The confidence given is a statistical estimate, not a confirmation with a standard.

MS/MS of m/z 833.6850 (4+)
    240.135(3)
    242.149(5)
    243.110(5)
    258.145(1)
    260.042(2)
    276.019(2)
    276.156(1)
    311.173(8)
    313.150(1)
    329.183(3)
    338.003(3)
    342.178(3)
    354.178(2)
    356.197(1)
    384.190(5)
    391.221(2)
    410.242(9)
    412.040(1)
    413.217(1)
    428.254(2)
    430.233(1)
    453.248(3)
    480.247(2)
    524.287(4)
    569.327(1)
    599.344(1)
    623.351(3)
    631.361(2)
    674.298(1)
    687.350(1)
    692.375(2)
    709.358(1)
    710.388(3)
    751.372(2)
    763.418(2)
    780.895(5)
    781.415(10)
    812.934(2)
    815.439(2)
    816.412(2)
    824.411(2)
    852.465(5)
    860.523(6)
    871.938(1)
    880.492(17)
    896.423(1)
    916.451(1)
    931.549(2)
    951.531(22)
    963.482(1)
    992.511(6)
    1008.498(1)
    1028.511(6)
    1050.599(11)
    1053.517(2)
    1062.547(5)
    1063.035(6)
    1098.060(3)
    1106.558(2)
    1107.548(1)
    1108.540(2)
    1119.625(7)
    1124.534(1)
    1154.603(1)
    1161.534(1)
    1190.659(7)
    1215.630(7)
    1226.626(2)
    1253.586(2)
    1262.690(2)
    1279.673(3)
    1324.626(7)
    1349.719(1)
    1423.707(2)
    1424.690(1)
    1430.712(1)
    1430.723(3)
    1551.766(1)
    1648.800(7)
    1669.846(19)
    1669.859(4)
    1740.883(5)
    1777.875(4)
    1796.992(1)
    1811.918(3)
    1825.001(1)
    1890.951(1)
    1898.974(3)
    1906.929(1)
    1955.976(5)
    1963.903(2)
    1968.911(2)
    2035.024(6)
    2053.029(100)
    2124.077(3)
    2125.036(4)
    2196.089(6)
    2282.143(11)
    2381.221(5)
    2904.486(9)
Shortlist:
  (+57.02)-LASVPAGGAVAVSAAPGSAAPAAGSAPAAAEEKKDEK, 0.65
Fragment ions:
m/z 2053.029: y22
m/z 951.531: b11
m/z 1669.846: y17
m/z 880.492: b10
m/z 2282.143: y25
m/z 1050.599: b12
m/z 781.415: b9
m/z 410.242: b4-18
m/z 2904.486: y33
m/z 311.173: b3-18
m/z 1119.625: b13-18
m/z 1190.659: b14-18
m/z 1215.630: y11
m/z 2035.024: y22-18
m/z 384.190: int PGSAA
m/z 2381.221: y26
m/z 1062.547: y23^2
m/z 1740.883: y18
m/z 242.149: b2
m/z 1955.976: y21
m/z 1898.974: y20
m/z 2124.077: y23
m/z 453.248: int PAGGAV
m/z 240.135: int AAP
m/z 710.388: b8
m/z 329.183: b3
m/z 1811.918: y19
m/z 1098.060: y24^2
m/z 763.418: b9-18
m/z 1226.626: y27^2
m/z 692.375: b8-18
m/z 751.372: y15^2
m/z 480.247: y8-17^2
m/z 1053.517: y23-18^2
m/z 428.254: b4
m/z 354.178: int PAGGA
m/z 313.150: int APGS
m/z 687.350: y13^2
m/z 258.145: y2-18
m/z 276.156: y2
m/z 1430.712: y14

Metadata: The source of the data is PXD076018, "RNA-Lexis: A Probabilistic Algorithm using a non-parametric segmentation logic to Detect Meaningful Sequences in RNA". The analysed material came from Homo sapiens. enzyme=trypsin. The mass spectrometer was Orbitrap Exploris 480. Fragment m/z values are singly charged equivalents where a charge could be assigned, and as recorded otherwise.